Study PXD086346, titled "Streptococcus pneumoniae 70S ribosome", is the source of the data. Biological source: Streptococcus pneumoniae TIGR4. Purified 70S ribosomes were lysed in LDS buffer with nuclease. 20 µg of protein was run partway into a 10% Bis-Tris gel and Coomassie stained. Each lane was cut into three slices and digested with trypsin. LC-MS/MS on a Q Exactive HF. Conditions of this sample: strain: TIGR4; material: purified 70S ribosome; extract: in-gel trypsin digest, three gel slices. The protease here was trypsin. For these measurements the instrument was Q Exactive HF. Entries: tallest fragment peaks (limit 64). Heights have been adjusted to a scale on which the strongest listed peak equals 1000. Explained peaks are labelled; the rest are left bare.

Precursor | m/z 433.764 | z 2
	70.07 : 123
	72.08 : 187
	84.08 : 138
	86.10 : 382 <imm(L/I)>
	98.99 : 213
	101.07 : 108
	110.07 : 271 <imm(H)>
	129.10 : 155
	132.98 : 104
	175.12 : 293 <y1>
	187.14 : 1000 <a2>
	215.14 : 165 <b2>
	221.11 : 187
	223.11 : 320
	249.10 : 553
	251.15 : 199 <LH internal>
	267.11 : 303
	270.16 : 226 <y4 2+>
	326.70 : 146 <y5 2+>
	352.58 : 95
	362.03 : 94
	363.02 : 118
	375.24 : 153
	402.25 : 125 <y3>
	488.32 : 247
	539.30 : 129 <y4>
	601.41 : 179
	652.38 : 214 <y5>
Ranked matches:
1. TILHNLR (very likely, 95%)
Mods: none
Explained intensity: 49%
From protein: Cell division protein FtsA (ftsA, A0A0H2UR24)
Position in protein: 164-170